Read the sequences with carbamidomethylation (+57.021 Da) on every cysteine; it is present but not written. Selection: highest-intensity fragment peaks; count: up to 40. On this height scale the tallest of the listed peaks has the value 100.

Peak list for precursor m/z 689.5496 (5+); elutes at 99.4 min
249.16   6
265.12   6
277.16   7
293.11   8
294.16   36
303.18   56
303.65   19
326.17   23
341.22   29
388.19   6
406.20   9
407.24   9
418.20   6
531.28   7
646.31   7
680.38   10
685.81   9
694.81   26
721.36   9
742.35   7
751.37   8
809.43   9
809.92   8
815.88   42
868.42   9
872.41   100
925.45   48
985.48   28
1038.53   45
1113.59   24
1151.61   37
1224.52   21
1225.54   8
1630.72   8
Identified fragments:
872.41	y7
303.18	y2
815.88	b14++
294.16	b3
985.48	y8
694.81	b12++
1113.59	y9
326.17	internal-EPV
407.24	b4
406.20	internal-EYL
809.43	y13++
685.81	b12-H2O++
293.11	internal-EY
751.37	b13++
646.31	y5
277.16	internal-YL
531.28	y4
742.35	b13-H2O++
418.20	y3
388.19	y6++
249.16	internal-YL-CO
Suggested sequence: VGHIGMYRDEETLEPVEYLVKLPEDIDQR (prob. 0.99)
Chemical formula: C152H239N39O50S
Theoretical neutral mass: 3442.7079 Da
Precursor error: +1.1 ppm
Intensity explained: 63%
Source protein: Uracil phosphoribosyltransferase (upp, Q8DST6)
Species: Streptococcus mutans
Residues the ladder does not order: V1-H3, G5-T12, P15-V16, E17-V20, Q28-R29

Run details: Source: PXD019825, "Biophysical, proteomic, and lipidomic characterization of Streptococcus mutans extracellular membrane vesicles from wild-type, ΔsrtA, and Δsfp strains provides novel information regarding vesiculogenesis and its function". Organism: Streptococcus mutans serotype C. The enzyme used for digestion was trypsin. Data acquired on Q Exactive HF.